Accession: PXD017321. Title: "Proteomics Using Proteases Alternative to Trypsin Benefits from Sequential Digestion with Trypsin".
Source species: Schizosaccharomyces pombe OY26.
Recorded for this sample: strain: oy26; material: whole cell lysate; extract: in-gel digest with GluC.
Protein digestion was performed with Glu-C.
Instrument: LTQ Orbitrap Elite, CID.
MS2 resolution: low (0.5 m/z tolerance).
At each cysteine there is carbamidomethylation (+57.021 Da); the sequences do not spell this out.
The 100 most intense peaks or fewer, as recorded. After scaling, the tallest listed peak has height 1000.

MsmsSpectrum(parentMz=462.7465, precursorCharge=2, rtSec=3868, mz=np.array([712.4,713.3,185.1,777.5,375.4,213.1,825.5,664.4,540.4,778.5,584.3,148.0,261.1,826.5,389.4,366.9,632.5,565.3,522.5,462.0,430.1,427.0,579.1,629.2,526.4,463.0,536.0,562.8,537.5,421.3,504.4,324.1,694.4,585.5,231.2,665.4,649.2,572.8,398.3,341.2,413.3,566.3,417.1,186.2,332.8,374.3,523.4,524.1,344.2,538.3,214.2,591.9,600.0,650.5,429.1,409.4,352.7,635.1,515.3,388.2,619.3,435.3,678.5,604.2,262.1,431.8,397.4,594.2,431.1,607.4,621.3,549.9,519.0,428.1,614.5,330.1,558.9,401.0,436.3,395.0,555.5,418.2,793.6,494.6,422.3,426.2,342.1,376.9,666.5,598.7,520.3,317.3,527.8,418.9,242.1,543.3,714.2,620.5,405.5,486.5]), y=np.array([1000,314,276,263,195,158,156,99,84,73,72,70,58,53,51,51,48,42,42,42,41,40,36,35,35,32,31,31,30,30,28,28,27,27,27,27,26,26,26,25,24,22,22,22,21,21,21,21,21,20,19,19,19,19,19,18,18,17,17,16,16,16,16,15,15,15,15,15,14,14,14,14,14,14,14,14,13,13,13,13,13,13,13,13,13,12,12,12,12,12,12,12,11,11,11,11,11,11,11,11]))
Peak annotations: {"185.1": "a2", "213.1": "b2", "261.1": "y2", "421.3": "y3", "504.4": "b4", "584.3": "y4", "585.5": "y4 isotope", "664.4": "b5", "665.4": "b5 isotope", "694.4": "y5-18", "712.4": "y5", "713.3": "y5 isotope", "777.5": "b6", "778.5": "b6 isotope", "825.5": "y6", "826.5": "y6 isotope"}
Top candidate: VLKYCLE
ID confidence: 99%
Modified residues: only the fixed ones | Elemental formula: C42H69N9O12S | Calculated monoisotopic mass: 923.4786 Da | Error: -0.2 ppm | Cleavages seen: 6 of 6 | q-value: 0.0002 | Species: Schizosaccharomyces pombe | Measured neutral mass: 923.478 Da